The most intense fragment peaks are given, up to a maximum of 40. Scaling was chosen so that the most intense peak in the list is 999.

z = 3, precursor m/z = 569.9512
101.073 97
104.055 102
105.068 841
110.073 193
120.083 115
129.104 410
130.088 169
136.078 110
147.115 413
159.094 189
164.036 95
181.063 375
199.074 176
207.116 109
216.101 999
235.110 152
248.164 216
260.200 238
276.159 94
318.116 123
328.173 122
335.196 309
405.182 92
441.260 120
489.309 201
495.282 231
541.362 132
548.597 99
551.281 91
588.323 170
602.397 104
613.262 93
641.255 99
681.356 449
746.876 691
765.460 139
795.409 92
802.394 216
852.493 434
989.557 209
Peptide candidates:
1. SQMGEWHSYITQIK	very strong, 99%
Modified residues: none | Molecular formula: C76H114N20O23S | Precursor mass error: +13.5 ppm | Matched intensity: 65% | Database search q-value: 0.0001 | Precursor neutral mass: 1706.832 Da | Residues the ladder does not order: S1-Q2, G4-E5, T11-Q12
Assigned peaks:
101.073 97 Imm-Q
104.055 102 Imm-M
105.068 841 n/a
110.073 193 Imm-H
120.083 115 n/a
129.104 410 y_1-H2O
130.088 169 y_1-NH3
136.078 110 Imm-Y
147.115 413 y_1
159.094 189 Imm-W
164.036 95 n/a
181.063 375 n/a
199.074 176 b_2-NH3
207.116 109 n/a
216.101 999 b_2
235.110 152 n/a
248.164 216 n/a
260.200 238 y_2
276.159 94 n/a
318.116 123 int(MGE)
328.173 122 n/a
335.196 309 n/a
405.182 92 n/a
441.260 120 n/a
489.309 201 y_4
495.282 231 y_8 2+
541.362 132 n/a
548.597 99 n/a
551.281 91 n/a
588.323 170 y_9 2+
602.397 104 y_5
613.262 93 n/a
641.255 99 n/a
681.356 449 y_11 2+
746.876 691 y_12 2+
765.460 139 y_6
795.409 92 n/a
802.394 216 y_13-NH3 2+
852.493 434 y_7
989.557 209 y_8

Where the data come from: The digest was prepared with trypsin. Setup: Q Exactive HF-X, HCD.